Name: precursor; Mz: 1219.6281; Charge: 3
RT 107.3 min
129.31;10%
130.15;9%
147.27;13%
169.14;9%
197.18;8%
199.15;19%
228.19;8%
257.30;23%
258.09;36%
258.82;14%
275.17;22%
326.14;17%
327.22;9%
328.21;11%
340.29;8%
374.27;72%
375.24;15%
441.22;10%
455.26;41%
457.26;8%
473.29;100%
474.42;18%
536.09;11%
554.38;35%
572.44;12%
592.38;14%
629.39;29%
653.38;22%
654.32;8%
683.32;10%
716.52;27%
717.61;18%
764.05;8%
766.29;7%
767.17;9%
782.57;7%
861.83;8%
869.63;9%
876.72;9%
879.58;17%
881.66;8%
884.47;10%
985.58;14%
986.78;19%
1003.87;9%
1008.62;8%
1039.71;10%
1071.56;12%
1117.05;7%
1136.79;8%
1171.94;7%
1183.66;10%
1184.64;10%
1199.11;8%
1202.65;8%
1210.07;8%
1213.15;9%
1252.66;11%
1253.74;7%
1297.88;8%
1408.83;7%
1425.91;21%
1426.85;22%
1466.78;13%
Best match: VVLEKDEAGEILEPVEEVVIDVDEEYSGVVVQK
Confidence in the match: 99%
Also possible: n/a
Modified residues: none; Elemental formula: C162H262N36O59; Calculated mass: 3655.8608 Da; Error: +0.5 ppm; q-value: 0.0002; Neutral mass: 3655.862 Da; Stretches of unproven order: L3-E4, K5-A8, G9-E10, L12-E13, P14-V19, D21-V22, D23-E24
Peak labels:
m/z 147.27: y1
m/z 199.15: b2
m/z 257.30: y2-H2O
m/z 258.09: y2-NH3
m/z 275.17: y2
m/z 374.27: y3
m/z 375.24: y3 iso1
m/z 441.22: b4
m/z 455.26: y4-H2O
m/z 473.29: y4
m/z 474.42: y4 iso1
m/z 536.09: b10++
m/z 554.38: y5-H2O
m/z 572.44: y5
m/z 592.38: b11++
m/z 629.39: y6
m/z 716.52: y7
m/z 879.58: y8
m/z 884.47: b8
m/z 1008.62: y9
m/z 1039.71: b19++
m/z 1117.05: y20++
m/z 1183.66: b11
m/z 1252.66: y11
m/z 1253.74: y11 iso1
m/z 1408.83: b13-NH3
m/z 1425.91: b13
m/z 1426.85: b13 iso1
m/z 1466.78: y13

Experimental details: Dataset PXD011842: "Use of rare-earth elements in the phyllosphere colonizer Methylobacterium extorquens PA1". This sample is of Methylorubrum extorquens PA1 origin. Sample details: strain: PA1; material: bacterial cells. The peptides result from digestion with trypsin. Fragmentation was carried out by HCD, with Orbitrap Fusion as the instrument. Expect fragment mass errors of up to 0.5 m/z.